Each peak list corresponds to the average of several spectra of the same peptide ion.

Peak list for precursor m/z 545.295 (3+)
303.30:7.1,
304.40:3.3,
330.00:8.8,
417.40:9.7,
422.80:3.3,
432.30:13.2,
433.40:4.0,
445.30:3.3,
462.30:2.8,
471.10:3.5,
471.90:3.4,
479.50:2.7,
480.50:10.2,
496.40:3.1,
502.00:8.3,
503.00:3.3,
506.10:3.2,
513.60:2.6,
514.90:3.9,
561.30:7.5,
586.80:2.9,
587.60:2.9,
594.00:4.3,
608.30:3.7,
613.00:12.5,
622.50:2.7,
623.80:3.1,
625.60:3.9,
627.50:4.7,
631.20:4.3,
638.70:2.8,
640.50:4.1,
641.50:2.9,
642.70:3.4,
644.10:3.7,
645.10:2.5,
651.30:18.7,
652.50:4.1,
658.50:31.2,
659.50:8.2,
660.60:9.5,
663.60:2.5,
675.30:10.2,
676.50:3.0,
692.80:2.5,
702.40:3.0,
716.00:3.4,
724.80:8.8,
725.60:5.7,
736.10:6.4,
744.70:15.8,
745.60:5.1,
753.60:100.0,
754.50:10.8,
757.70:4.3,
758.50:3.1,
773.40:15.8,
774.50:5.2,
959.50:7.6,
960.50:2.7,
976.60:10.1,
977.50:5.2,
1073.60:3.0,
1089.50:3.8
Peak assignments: y2 = 303.30; y3 = 432.30; y5 = 658.50; y6 = 773.40; y7 = 959.50; y7²⁺ = 480.50; y8 = 1073.60; y9²⁺ = 586.80; y10²⁺ = 660.60; y11²⁺ = 724.80; y12²⁺ = 753.60; b4 = 462.30; b5 = 561.30; b6 = 675.30; b8 = 976.60; b9 = 1089.50; y10-H2O²⁺ = 651.30; y5²⁺ or b6-NH3²⁺ = 330.00; b12²⁺ or y12-H2O²⁺ = 744.70; y3+i = 433.40; y5+i = 659.50; y6+i = 774.50; y7+i = 960.50; b8+i = 977.50
Best match: KGEFVNWDLIERK, almost certain, 99%
Organism: Schizosaccharomyces pombe

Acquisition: The biological source of the sample is Schizosaccharomyces pombe. Dissociation method: CID. The fragment scans are low resolution (about ±0.5 m/z).